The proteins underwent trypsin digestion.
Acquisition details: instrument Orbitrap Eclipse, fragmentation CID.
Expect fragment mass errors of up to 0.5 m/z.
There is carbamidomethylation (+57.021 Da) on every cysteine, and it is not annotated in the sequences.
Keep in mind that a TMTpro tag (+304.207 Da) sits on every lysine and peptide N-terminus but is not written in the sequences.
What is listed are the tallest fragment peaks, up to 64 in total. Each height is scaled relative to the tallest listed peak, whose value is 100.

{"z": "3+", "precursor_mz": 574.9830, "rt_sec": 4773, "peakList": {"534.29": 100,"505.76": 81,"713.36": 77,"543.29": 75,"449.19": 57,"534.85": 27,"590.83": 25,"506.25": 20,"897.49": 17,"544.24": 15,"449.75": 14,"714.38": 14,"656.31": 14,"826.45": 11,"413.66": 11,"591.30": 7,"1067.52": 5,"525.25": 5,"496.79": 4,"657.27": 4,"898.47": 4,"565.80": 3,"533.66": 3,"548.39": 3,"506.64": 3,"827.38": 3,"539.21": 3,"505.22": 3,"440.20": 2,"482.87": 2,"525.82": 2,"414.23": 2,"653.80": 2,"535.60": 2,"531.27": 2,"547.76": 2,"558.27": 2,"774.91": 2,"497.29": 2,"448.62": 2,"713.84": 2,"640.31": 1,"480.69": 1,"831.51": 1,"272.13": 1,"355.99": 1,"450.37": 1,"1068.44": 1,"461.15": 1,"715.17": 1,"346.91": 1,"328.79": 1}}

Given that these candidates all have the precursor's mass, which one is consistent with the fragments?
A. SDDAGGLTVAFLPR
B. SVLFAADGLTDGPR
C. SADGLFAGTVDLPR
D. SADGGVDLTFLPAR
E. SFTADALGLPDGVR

SFTADALGLPDGVR, listed as E. Tally of matched b and y ions: 1 for A, 3 for B, 1 for C, 0 for D and 13 for E.

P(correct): 99%
Peak annotations:
543.29  y5
656.31  y6
713.36  y7
449.19  y9 2+
539.21  b2
505.76  b7 2+
1067.52  b8
534.29  b8 2+
590.83  b9 2+
440.20  y9-H2O 2+
496.79  b7-H2O 2+
413.66  y8 2+ or b5 2+
826.45  b5 or y8
897.49  b6 or y9
544.24  y5 M+1
1068.44  b8 M+1